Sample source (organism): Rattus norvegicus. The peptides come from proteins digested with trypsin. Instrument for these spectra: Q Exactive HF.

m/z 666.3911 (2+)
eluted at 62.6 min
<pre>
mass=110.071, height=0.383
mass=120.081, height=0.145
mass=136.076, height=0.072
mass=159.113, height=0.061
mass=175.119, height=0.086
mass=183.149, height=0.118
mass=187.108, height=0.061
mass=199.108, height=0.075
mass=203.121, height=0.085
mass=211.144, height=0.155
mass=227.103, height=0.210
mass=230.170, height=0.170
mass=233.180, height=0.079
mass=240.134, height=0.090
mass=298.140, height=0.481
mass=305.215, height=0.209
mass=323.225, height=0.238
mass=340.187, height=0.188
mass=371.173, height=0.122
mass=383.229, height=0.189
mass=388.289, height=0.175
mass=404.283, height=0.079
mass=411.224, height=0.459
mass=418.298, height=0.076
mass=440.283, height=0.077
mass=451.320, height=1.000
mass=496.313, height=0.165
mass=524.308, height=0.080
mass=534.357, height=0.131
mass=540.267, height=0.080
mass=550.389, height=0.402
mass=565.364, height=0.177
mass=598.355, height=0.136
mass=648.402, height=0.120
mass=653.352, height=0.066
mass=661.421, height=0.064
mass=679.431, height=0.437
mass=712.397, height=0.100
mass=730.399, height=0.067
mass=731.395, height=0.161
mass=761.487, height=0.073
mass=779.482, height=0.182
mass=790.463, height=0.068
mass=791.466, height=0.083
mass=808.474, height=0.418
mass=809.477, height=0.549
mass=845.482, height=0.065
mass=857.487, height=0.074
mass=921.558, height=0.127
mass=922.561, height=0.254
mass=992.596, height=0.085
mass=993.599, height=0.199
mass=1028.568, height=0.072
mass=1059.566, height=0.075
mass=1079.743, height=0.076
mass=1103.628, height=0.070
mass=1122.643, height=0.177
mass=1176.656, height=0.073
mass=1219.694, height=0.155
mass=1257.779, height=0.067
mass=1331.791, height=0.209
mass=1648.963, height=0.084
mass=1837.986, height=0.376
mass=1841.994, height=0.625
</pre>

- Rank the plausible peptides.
  LPEAIEEVK(+304.21)
Match probability: 0.99
Lower-ranked matches: n/a

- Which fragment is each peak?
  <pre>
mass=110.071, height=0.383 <?>
mass=120.081, height=0.145 <?>
mass=136.076, height=0.072 <?>
mass=159.113, height=0.061 <?>
mass=175.119, height=0.086 <?>
mass=183.149, height=0.118 <a2>
mass=187.108, height=0.061 <?>
mass=199.108, height=0.075 <?>
mass=203.121, height=0.085 <?>
mass=211.144, height=0.155 <b2>
mass=227.103, height=0.210 <?>
mass=230.170, height=0.170 <?>
mass=233.180, height=0.079 <?>
mass=240.134, height=0.090 <?>
mass=298.140, height=0.481 <int PEA>
mass=305.215, height=0.209 <tag ion>
mass=323.225, height=0.238 <?>
mass=340.187, height=0.188 <b3>
mass=371.173, height=0.122 <?>
mass=383.229, height=0.189 <a4>
mass=388.289, height=0.175 <?>
mass=404.283, height=0.079 <?>
mass=411.224, height=0.459 <b4>
mass=418.298, height=0.076 <?>
mass=440.283, height=0.077 <?>
mass=451.320, height=1.000 <y1>
mass=496.313, height=0.165 <a5>
mass=524.308, height=0.080 <b5>
mass=534.357, height=0.131 <?>
mass=540.267, height=0.080 <int PEAIE>
mass=550.389, height=0.402 <y2>
mass=565.364, height=0.177 <?>
mass=598.355, height=0.136 <?>
mass=648.402, height=0.120 <?>
mass=653.352, height=0.066 <b6>
mass=661.421, height=0.064 <y3-H2O>
mass=679.431, height=0.437 <y3>
mass=712.397, height=0.100 <?>
mass=730.399, height=0.067 <?>
mass=731.395, height=0.161 <?>
mass=761.487, height=0.073 <?>
mass=779.482, height=0.182 <?>
mass=790.463, height=0.068 <y4-H2O>
mass=791.466, height=0.083 <?>
mass=808.474, height=0.418 <y4>
mass=809.477, height=0.549 <?>
mass=845.482, height=0.065 <?>
mass=857.487, height=0.074 <?>
mass=921.558, height=0.127 <y5>
mass=922.561, height=0.254 <?>
mass=992.596, height=0.085 <y6>
mass=993.599, height=0.199 <?>
mass=1028.568, height=0.072 <?>
mass=1059.566, height=0.075 <?>
mass=1079.743, height=0.076 <?>
mass=1103.628, height=0.070 <y7-H2O>
mass=1122.643, height=0.177 <?>
mass=1176.656, height=0.073 <?>
mass=1219.694, height=0.155 <?>
mass=1257.779, height=0.067 <?>
mass=1331.791, height=0.209 <?>
mass=1648.963, height=0.084 <?>
mass=1837.986, height=0.376 <?>
mass=1841.994, height=0.625 <?>
</pre>

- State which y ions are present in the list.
  y1, y2, y3, y4, y5 and y6.

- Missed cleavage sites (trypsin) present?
  The peptide contains none.